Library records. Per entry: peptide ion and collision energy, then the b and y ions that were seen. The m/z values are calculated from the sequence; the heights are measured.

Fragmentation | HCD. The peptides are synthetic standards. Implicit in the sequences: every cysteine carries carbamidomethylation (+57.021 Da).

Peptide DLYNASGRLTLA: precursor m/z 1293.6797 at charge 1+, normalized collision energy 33
<pre>
- 229.118,"5" (b2)
- 392.182,"7" (b3)
- 506.225,"10" (b4)
- 573.372,"5" (y5)
- 577.262,"21" (b5)
- 630.393,"7" (y6)
- 664.294,"4" (b6)
- 717.425,"8" (y7)
- 788.462,"11" (y8)
- 877.416,"26" (b8)
- 990.500,"4" (b9)
- 1065.569,"4" (y10)
- 1091.548,"5" (b10)
- 1178.653,"100" (y11)
- 1204.632,"11" (b11)
</pre>

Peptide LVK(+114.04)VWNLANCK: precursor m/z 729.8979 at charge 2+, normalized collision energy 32
<pre>
- 147.113,"14" (y1)
- 213.160,"14" (b2)
- 307.143,"9" (y2)
- 421.186,"31" (y3)
- 455.298,"32" (b3)
- 492.223,"30" (y4)
- 554.366,"7" (b4)
- 605.308,"18" (y5)
- 623.822,"27" (y9^2)
- 673.356,"11" (y10^2)
- 719.350,"30" (y6)
- 905.430,"100" (y7)
- 1004.498,"59" (y8)
- 1246.636,"27" (y9)
</pre>

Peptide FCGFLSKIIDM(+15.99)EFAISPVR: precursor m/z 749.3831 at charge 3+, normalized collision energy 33
<pre>
- 175.119,"17" (y1)
- 308.106,"60" (b2)
- 365.128,"48" (b3)
- 371.240,"31" (y3)
- 458.272,"81" (y4)
- 477.249,"2" (b8^2)
- 512.196,"9" (b4)
- 571.356,"69" (y5)
- 591.305,"5" (b10^2)
- 625.280,"5" (b5)
- 642.393,"100" (y6)
- 664.823,"2" (b11^2)
- 712.312,"3" (b6)
- 729.344,"4" (b12^2)
- 767.919,"8" (y13^2)
- 789.462,"60" (y7)
- 811.435,"16" (y14^2)
- 840.407,"6" (b7)
- 867.977,"9" (y15^2)
- 918.504,"29" (y8)
- 941.511,"3" (y16^2)
- 953.491,"13" (b8)
- 970.021,"27" (y17^2)
- 1050.037,"4" (y18^2)
- 1065.540,"22" (y9)
- 1066.575,"17" (b9)
- 1180.567,"22" (y10)
- 1293.651,"28" (y11)
- 1406.735,"16" (y12)
- 1457.680,"3" (b12)
- 1534.830,"4" (y13)
- 1621.862,"4" (y14)
</pre>

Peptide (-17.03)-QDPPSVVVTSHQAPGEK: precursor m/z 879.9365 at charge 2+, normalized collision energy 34
<pre>
- 147.113,"7" (y1)
- 276.155,"5" (y2)
- 324.119,"67" (b3)
- 333.177,"8" (y3)
- 421.172,"19" (b4)
- 430.230,"100" (y4)
- 477.736,"3" (y9^2)
- 501.267,"31" (y5)
- 508.204,"28" (b5)
- 527.270,"4" (y10^2)
- 576.804,"6" (y11^2)
- 607.272,"11" (b6)
- 626.338,"4" (y12^2)
- 629.325,"14" (y6)
- 669.854,"2" (y13^2)
- 706.341,"12" (b7)
- 718.381,"13" (y14^2)
- 766.384,"15" (y7)
- 766.907,"69" (y15^2)
- 805.409,"3" (b8)
- 853.416,"19" (y8)
- 954.464,"45" (y9)
- 1053.532,"47" (y10)
- 1130.548,"1" (b11)
- 1152.601,"51" (y11)
- 1251.669,"11" (y12)
- 1258.606,"6" (b12)
- 1329.643,"6" (b13)
- 1338.701,"10" (y13)
- 1435.754,"10" (y14)
</pre>

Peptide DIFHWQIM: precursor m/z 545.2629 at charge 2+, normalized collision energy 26
<pre>
- 150.058,"72" (y1)
- 229.118,"12" (b2)
- 263.142,"30" (y2)
- 414.195,"21" (b6^2)
- 470.737,"5" (b7^2)
- 513.246,"9" (b4)
- 577.280,"1" (y4)
- 699.325,"11" (b5)
- 714.339,"2" (y5)
- 827.383,"100" (b6)
- 861.408,"10" (y6)
- 940.468,"53" (b7)
</pre>

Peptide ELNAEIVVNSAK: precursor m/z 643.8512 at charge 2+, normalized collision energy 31
<pre>
- 147.113,"6" (y1)
- 218.150,"6" (y2)
- 243.134,"30" (b2)
- 305.182,"16" (y3)
- 357.177,"23" (b3)
- 365.727,"1" (y7^2)
- 419.225,"40" (y4)
- 428.214,"20" (b4)
- 518.293,"55" (y5)
- 557.257,"7" (b5)
- 617.362,"98" (y6)
- 670.341,"2" (b6)
- 730.446,"100" (y7)
- 859.488,"76" (y8)
- 930.525,"47" (y9)
- 1044.568,"56" (y10)
</pre>